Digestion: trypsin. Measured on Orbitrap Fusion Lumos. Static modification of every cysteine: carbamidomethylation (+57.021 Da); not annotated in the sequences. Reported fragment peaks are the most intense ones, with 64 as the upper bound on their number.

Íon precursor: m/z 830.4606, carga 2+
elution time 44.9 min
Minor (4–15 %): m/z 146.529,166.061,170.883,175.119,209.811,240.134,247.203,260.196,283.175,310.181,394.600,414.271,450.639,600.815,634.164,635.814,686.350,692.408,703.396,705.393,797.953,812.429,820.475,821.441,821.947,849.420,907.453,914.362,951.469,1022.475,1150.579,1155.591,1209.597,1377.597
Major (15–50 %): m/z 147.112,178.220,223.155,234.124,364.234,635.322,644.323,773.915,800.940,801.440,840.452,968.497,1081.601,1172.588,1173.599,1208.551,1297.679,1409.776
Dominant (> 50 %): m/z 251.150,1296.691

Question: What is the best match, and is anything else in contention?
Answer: LHISQLQHENSILK
Estimated confidence: 99%

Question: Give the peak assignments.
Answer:
y1	147.112
a2	223.155
b2	251.150
y2	260.196
b3	364.234
b10^2+	600.815
b11-18^2+	635.322
b11-17^2+	635.814
b11^2+	644.323
b6	692.408
y6	703.396
y12^2+	705.393
y13^2+	773.915
b7	820.475
parent-17^2+	821.947
y7	840.452
y9	1081.601
y11	1296.691
y12	1409.776

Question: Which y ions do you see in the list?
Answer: y1, y2, y6, y7, y9, y11, y12 and y13.

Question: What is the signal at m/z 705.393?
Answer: The signal at m/z 705.393 corresponds to y12^2+, namely the last 12 residues (ISQLQHENSILK), charge 2+.

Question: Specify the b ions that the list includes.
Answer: b2, b3, b6, b7, b10 and b11.

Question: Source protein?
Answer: Dynactin subunit 1 (DCTN1, Q14203), residues 1102 to 1115.